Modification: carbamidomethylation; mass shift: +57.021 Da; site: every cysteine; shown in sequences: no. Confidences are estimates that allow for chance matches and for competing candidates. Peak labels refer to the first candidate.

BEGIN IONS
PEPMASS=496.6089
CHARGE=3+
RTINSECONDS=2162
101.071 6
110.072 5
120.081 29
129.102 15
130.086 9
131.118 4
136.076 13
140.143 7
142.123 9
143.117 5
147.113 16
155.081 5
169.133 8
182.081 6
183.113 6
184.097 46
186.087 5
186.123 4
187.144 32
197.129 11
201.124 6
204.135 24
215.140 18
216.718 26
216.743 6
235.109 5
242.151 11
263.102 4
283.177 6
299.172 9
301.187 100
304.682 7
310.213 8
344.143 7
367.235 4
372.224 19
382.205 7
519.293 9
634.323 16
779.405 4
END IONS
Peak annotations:
147.113	y1+ +K
204.135	y2+ +G
301.187	y3+ +P
372.224	y4+ +A
519.293	y5+ +F
634.323	y6+ +D
215.140	b2+ +LT
129.102	y1-H2O+
130.086	y1-NH3+
186.123	y2-H2O+
283.177	y3-H2O+
197.129	b2-H2O+
310.213	b3-H2O+
187.144	a2+
155.081	internal PG
186.087	internal QG
235.109	internal DF-CO
242.151	internal IQ
263.102	internal DF
299.172	internal IQG
344.143	internal K[Succinyl]D
101.071	immonium Q
120.081	immonium F
Likeliest peptide: LTIQGLK[Succinyl]DFAPGK
Assignment confidence: good
Competing matches: none
Mods: succinylation on K7
Elemental formula: C68H110N16O21
Calculated mass: 1486.8031 Da
Precursor error: +1.2 ppm
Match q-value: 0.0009
Species: Mus musculus

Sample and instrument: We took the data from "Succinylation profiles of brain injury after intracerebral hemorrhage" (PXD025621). The sample material stems from Mus musculus. Sample conditions: strain: C57BL/6; material: brain tissue; treatment: sham (saline injection); time: 3 days after surgery; extract: succinyllysine-enriched peptides. The peptides come from proteins digested with trypsin. Data were collected with HCD fragmentation on Q Exactive HF.